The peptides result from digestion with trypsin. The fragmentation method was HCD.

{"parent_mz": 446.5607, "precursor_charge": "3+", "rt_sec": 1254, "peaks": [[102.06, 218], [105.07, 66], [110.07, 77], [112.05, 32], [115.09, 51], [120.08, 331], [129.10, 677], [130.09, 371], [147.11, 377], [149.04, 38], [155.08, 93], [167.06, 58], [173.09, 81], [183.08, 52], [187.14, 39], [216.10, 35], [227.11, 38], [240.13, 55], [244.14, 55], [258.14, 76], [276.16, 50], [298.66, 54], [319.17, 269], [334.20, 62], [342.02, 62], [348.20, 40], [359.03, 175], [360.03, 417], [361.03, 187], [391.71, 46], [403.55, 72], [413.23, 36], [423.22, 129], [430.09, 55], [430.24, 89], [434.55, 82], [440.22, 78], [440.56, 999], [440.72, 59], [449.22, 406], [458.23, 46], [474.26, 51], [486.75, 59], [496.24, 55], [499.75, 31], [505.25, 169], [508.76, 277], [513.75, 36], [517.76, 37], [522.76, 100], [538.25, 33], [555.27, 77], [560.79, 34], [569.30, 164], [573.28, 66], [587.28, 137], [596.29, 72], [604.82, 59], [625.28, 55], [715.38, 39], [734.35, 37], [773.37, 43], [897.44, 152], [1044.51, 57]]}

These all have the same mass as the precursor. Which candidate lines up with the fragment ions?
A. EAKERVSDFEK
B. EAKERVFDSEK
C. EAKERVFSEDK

It is A, EAKERVSDFEK.

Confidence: 99%
Assignments:
mz,ion
147.11,y1
276.16,y2
423.22,y3
538.25,y4
625.28,y5
440.72,y7^2
505.25,y8^2
569.30,y9^2
604.82,y10^2
403.55,y10^3
458.23,b8^2
596.29,b10^2
129.10,y1-18
130.09,y1-17
258.14,y2-18
496.24,y8-18^2
560.79,y9-17^2
183.08,b2-18
440.22,b4-18
298.66,b5-18^2
348.20,b6-18^2
391.71,b7-18^2
897.44,b8-18
449.22,b8-18^2
1044.51,b9-18
522.76,b9-18^2
587.28,b10-18^2
102.06,a1
173.09,a2
440.56,precursor-18^3
120.08,imm F